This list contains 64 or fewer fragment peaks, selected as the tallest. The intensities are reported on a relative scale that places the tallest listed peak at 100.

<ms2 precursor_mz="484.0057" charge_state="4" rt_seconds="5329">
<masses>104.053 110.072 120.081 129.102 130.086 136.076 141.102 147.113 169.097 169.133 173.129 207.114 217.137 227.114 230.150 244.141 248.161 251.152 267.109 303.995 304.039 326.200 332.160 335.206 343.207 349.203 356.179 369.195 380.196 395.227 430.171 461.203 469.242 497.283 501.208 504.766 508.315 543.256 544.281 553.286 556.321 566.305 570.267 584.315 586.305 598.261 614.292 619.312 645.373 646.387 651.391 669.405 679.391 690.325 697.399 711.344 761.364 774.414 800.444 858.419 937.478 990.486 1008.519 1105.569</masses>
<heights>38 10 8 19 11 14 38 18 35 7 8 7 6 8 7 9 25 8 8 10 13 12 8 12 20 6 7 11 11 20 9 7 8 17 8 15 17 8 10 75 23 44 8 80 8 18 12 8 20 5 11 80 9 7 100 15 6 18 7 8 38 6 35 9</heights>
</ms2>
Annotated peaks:
mz,ion
697.399,b7
669.405,a7
584.315,b6
553.286,y9^2
566.305,b6-18
937.478,y7
104.053,Imm-M
141.102,internal-PA-28
169.097,internal-PA
1008.519,y8
248.161,y2
556.321,a6
395.227,y3
645.373,y5
343.207,b3
129.102,y1-18
598.261,internal-PAYEH
774.414,y6
147.113,y1
497.283,b5
508.315,y4
711.344,internal-PAYEHL
504.766,y8^2
136.076,Imm-Y
380.196,internal-EHL
130.086,y1-17
369.195,y9^3
544.281,y9-18^2
110.072,Imm-H
679.391,b7-18
1105.569,y9
244.141,b2
430.171,internal-YEH
120.081,Imm-F
543.256,internal-YEHL
227.114,b2-17
469.242,y7^2
267.109,internal-EH
251.152,internal-HL
501.208,internal-AYEH
332.160,internal-PAY
230.150,y2-18
461.203,internal-PAYE
349.203,b7^2
First choice: SRVPGSIMPAYEHLFTK (confidence 0.99)
Elemental formula: C88H137N23O24S
Calculated monoisotopic mass: 1931.9928 Da
Mass error: +0.5 ppm
Intensity explained: 86%
Bond coverage: 14 of 16
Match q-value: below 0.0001
Precursor neutral mass: 1931.994 Da
Residues the ladder does not order: S1-R2, P4-G5

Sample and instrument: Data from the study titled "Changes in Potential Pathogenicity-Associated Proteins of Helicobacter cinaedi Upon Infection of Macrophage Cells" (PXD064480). The sample was obtained from Helicobacter cinaedi CCUG 18818 = ATCC BAA-847. The sample: strain: ATCC BAA-847. The digest was prepared with trypsin. Data acquired on Q Exactive HF.